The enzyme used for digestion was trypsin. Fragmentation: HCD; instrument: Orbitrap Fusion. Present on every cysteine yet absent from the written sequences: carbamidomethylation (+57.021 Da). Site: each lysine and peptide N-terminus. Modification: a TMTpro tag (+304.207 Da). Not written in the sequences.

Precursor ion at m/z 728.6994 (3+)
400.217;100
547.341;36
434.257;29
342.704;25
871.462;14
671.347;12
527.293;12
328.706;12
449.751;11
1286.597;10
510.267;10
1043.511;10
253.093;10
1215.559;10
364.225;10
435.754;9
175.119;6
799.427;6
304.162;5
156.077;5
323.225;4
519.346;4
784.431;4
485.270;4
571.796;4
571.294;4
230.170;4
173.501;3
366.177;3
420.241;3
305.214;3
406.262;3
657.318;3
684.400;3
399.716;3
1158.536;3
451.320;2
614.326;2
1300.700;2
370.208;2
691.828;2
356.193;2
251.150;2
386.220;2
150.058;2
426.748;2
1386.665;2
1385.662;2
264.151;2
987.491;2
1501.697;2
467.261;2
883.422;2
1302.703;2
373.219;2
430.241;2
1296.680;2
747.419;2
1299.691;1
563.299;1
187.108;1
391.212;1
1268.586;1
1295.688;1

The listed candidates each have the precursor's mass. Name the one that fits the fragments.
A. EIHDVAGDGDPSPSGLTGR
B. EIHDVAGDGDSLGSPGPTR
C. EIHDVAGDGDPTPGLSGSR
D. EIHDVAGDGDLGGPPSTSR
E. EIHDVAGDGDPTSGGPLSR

(B)
For the b and y ions, the match counts are 17 for A, 24 for B, 17 for C, 17 for D and 17 for E.

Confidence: secure, 99%
Assigned peaks: 400.22 [b4^2], 547.34 [b2], 434.26 [b1], 342.70 [b3^2], 871.46 [y9], 671.35 [y7], 527.29 [y5], 449.75 [b5^2], 1286.60 [y14], 510.27 [y5-NH3], 1043.51 [y11], 253.09 [int HD], 1215.56 [y13], 175.12 [y1], 799.43 [b4], 519.35 [a2], 784.43 [y8], 485.27 [b6^2], 571.80 [b8^2 isotope], 571.29 [b8^2], 366.18 [int IHD], 305.21 [whole tag], 406.26 [a1], 657.32 [b10^2], 684.40 [b3], 1158.54 [y12], 614.33 [y6], 691.83 [b11-H2O^2], 356.19 [y3-NH3], 251.15 [int IH], 1386.67 [y15 isotope], 1385.66 [y15], 264.15 [y5^2], 373.22 [y3], 430.24 [y4], 391.21 [b4-H2O^2], 1268.59 [y14-H2O]